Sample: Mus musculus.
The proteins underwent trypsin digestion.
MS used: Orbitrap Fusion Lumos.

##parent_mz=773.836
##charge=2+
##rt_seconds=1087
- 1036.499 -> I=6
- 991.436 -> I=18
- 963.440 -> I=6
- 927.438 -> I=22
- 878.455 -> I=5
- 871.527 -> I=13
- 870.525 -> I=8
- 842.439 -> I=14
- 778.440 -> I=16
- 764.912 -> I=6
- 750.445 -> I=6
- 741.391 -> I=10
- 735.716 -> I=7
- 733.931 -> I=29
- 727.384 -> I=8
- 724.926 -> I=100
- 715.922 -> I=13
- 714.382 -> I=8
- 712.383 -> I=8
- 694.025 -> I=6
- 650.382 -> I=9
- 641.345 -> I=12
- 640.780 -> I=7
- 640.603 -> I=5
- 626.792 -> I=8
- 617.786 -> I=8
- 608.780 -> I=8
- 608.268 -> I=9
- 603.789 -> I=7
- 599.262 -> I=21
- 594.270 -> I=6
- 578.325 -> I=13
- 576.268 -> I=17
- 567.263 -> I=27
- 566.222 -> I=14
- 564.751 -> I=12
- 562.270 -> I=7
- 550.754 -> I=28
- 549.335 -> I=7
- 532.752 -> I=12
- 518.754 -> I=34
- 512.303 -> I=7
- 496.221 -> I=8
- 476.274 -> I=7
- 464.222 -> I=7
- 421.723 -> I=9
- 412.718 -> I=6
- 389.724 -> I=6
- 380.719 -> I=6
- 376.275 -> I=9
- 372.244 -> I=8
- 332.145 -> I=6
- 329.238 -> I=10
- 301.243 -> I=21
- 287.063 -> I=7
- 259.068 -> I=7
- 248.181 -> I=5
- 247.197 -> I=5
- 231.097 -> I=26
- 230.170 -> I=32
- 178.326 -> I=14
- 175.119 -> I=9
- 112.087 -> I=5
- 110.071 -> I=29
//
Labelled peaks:
231.10 → y2 +PD
332.15 → y3 +T
329.24 → b1 +[TMT6plex]-V
476.27 → b2 +M[Oxidation]
714.38 → b4 +HT
842.44 → b5 +Q
421.72 → b5²⁺
991.44 → b6 +C[Methylthio]
496.22 → b6²⁺
564.75 → b7²⁺ +H
608.27 → b8²⁺ +S
549.34 → b3-CH4SO
650.38 → b4-CH4SO
778.44 → b5-CH4SO
412.72 → b5-H2O²⁺
927.44 → b6-CH4SO
599.26 → b8-H2O²⁺
301.24 → a1
963.44 → a6
110.07 → immonium H
230.17 → cleaved tag
ID: [TMT6plex]-VM[Oxidation]HTQC[Methylthio]HSTPD (confidence 0.99)
Modified residues: a TMT 6/10/11-plex tag on the N-terminus, oxidation on M2 and methylthio (MMTS) blocking on C6 | Calculated monoisotopic mass: 1545.6577 Da | Intensity explained: 36% | Protein: Alpha-2-HS-glycoprotein (Ahsg, P29699) | Species: Mus musculus | Neutral mass: 1545.657 Da | Order taken from the database: H3-T4, P10-D11